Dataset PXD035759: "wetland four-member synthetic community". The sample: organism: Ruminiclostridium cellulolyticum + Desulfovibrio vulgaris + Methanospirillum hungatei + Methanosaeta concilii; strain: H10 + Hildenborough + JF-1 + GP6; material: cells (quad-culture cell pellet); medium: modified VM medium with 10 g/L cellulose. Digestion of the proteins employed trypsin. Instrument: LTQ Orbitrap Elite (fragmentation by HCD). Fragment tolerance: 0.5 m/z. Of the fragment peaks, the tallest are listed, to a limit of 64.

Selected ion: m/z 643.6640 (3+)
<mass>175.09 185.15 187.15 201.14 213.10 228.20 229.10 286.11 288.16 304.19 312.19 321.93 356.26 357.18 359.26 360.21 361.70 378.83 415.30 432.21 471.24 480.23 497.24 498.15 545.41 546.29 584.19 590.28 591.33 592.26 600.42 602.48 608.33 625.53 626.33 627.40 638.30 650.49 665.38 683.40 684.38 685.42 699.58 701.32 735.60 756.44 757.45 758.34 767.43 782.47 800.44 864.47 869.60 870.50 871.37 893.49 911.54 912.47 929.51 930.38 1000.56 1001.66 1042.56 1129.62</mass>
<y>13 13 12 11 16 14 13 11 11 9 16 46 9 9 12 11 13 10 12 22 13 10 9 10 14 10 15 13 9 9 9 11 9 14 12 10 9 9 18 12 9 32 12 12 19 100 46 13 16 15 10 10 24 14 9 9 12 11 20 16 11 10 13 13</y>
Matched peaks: 175.09 = y1+, 304.19 = y2+, 432.21 = y3+, 545.41 = y4+, 321.93 = y5++, 756.44 = y6+, 378.83 = y6++, 869.60 = y7+, 1000.56 = y8+, 1129.62 = y9+, 701.32 = b7+, 929.51 = b9+, 213.10 = b2-H2O+, 312.19 = b3-H2O+, 497.24 = b5-H2O+, 683.40 = b7-H2O+, 782.47 = b8-H2O+, 1042.56 = b10-H2O+, 359.26 = a4+, 800.44 = b8+ or y14++, 757.45 = y6+ M+1, 870.50 = y7+ M+1
Interpretation: ETVGQSVVEMLNPIQQ(deam)R
Certainty: 85%
Alternatives: ETVGQSVVEMLNPIQ(deam)QR (prob. 10%)
Same sequence; the site is what is uncertain.
Modified residues: deamidation on Q16
Theoretical neutral mass: 1927.9673 Da
Share of listed intensity explained: 47%
Source protein: Tryptophan--tRNA ligase (trpS, B8I1G7)
Location: 277-293